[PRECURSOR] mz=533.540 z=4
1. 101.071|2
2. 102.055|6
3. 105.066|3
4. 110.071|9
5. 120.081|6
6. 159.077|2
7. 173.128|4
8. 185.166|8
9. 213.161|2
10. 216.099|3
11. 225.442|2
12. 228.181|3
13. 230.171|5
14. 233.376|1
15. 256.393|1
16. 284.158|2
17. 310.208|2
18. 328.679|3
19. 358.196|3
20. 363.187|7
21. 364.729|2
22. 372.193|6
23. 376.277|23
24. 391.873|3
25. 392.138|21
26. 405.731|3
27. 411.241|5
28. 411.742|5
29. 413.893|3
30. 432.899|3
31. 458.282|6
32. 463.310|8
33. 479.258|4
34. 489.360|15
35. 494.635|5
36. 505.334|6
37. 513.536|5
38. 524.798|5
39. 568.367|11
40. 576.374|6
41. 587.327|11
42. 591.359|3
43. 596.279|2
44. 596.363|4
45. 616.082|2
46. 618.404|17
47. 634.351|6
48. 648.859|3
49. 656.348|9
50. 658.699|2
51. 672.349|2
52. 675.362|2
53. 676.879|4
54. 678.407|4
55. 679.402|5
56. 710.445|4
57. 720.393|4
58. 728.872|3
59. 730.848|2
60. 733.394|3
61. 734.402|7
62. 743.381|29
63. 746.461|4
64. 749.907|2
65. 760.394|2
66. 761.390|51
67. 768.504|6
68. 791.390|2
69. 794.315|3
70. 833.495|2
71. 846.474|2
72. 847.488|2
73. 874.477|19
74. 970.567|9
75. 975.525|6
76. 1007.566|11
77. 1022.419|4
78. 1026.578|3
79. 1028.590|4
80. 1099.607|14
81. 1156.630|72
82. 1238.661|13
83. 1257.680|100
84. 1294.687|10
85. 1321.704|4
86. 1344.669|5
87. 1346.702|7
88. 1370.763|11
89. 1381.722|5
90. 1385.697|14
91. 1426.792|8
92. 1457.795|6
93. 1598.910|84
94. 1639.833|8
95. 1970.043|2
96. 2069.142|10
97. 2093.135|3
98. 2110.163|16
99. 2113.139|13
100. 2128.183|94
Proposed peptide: [+229.1629]-IDESSLTGESDHVRK[+229.1629]
Confidence in the match: 99%
Modifications: a TMT 6/10/11-plex tag on the N-terminus and a TMT 6/10/11-plex tag on K15 | Calculated mass: 2130.1323 Da | Matched intensity: 42% | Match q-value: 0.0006 | Protein: Calcium-transporting ATPase (Atp2b3, Q0VF55) | Residues: 239-253
Matched peaks:
y1 +K[+229.1629]: 376.277
y4 +HVR: 768.504
y6 +SD: 970.567
y7 +E: 1099.607
y8 +G: 1156.630
y9 +T: 1257.680
y10 +L: 1370.763
y11 +S: 1457.795
b2 +[+229.1629]-ID: 458.282
b3 +E: 587.327
b5 +SS: 761.390
b6 +L: 874.477
b7 +T: 975.525
y10-H2O++: 676.879
y11-H2O++: 720.393
b4-H2O: 656.348
b5-H2O: 743.381
b13-H2O++: 791.390
a5: 733.394
a6: 846.474
imm. E: 102.055
imm. H: 110.071
tag ion: 230.171

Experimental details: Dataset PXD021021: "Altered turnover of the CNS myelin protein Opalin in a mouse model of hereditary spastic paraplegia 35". The sample originates from Mus musculus. The study asks how loss of fatty acid 2-hydroxylase (FA2H), the cause of spastic paraplegia 35, changes the protein make-up of central nervous system myelin. Brain myelin from wild-type and FA2H knockout mice aged 6, 13 and 17 months was compared by TMT-labelled quantitative proteomics. The proteins were cleaved with trypsin. MS instrument: LTQ Orbitrap Velos. The peak lists were processed by MaxQuant, which moves fragments of known charge to their 1+ m/z.